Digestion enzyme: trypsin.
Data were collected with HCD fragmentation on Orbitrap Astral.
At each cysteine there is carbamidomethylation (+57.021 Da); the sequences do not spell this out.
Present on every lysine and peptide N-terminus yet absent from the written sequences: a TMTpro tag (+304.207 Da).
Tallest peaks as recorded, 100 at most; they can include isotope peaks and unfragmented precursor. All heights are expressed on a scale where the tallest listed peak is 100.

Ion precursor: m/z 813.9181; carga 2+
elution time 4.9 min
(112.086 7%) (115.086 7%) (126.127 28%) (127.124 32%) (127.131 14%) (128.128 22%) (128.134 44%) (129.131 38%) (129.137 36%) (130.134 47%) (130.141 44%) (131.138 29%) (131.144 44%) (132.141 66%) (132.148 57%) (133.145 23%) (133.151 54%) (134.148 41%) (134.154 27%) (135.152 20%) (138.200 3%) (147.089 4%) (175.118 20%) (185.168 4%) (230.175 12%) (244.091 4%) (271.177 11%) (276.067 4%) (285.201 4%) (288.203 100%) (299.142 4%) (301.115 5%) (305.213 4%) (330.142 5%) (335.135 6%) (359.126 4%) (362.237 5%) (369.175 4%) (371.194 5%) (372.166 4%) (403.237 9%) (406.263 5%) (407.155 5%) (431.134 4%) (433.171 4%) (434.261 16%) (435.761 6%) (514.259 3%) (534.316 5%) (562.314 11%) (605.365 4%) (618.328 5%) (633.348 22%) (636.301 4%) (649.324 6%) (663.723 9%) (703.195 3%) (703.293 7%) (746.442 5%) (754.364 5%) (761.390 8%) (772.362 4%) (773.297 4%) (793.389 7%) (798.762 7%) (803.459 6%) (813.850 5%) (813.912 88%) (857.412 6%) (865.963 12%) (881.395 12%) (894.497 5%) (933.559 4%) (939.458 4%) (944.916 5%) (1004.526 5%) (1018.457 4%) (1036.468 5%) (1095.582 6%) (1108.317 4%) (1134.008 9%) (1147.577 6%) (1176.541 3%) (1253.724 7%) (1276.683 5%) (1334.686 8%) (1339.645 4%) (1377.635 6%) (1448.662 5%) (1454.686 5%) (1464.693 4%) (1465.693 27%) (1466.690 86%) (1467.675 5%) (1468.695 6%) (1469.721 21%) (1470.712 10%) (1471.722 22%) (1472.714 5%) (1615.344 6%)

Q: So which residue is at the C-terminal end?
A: That is arginine (R).

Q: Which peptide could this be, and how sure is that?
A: EQAIGEYEDLR (high)

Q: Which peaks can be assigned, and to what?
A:
* 112.086 = imm. R-NH3
* 126.127 = reporter ion
* 127.124 = reporter ion
* 127.131 = reporter ion
* 128.128 = reporter ion
* 128.134 = reporter ion
* 129.131 = reporter ion
* 129.137 = reporter ion
* 130.134 = reporter ion
* 130.141 = reporter ion
* 131.138 = reporter ion
* 131.144 = reporter ion
* 132.141 = reporter ion
* 132.148 = reporter ion
* 133.145 = reporter ion
* 133.151 = reporter ion
* 134.148 = reporter ion
* 134.154 = reporter ion
* 135.152 = reporter ion
* 175.118 = y1
* 271.177 = y2-NH3
* 288.203 = y2
* 305.213 = intact tag
* 371.194 = internal AIGE
* 403.237 = y3
* 406.263 = a1
* 434.261 = b1
* 514.259 = y4-H2O
* 534.316 = a2
* 562.314 = b2
* 605.365 = a3
* 633.348 = b3
* 746.442 = b4
* 803.459 = b5
* 881.395 = y7
* 1095.582 = b7
* 1176.541 = y10-NH3
* 1339.645 = b9